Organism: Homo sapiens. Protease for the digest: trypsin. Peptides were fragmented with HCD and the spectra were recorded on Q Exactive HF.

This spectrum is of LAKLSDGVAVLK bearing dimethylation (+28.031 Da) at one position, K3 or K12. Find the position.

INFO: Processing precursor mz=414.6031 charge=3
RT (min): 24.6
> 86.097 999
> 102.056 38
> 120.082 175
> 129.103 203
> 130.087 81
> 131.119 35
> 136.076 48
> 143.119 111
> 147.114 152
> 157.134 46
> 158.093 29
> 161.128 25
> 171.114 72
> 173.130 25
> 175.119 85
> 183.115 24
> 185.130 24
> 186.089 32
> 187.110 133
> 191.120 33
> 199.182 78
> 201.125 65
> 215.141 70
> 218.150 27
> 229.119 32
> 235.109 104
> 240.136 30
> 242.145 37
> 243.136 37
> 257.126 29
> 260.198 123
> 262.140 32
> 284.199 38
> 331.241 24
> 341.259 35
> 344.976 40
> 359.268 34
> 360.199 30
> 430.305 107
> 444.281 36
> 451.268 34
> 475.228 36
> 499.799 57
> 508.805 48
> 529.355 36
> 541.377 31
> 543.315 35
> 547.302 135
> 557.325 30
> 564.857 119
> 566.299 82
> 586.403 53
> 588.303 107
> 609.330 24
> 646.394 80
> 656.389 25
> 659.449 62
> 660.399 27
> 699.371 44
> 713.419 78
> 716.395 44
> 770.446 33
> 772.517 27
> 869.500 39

y_1 at 147.114, y_2 at 260.198 and y_4 at 430.305 can be matched with the modification on K3, but not with it on K12. The modified site is K3, giving LAK[Dimethyl]LSDGVAVLK.

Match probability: 0.90
Fragment matches: [(86.10, "Imm-L/I"), (129.10, "y_1-H2O"), (130.09, "y_1-NH3"), (143.12, "internal VA-CO"), (147.11, "y_1"), (157.13, "a_2"), (171.11, "internal VA"), (173.13, "internal LS-CO"), (183.12, "internal LS-H2O"), (185.13, "b_2"), (201.13, "internal LS"), (260.20, "y_2"), (284.20, "internal AVL"), (341.26, "b_3"), (359.27, "y_3"), (430.31, "y_4"), (451.27, "y_9 2+"), (541.38, "b_5"), (564.86, "y_11 2+"), (586.40, "y_6"), (656.39, "b_6"), (713.42, "b_7"), (770.45, "y_8-H2O")]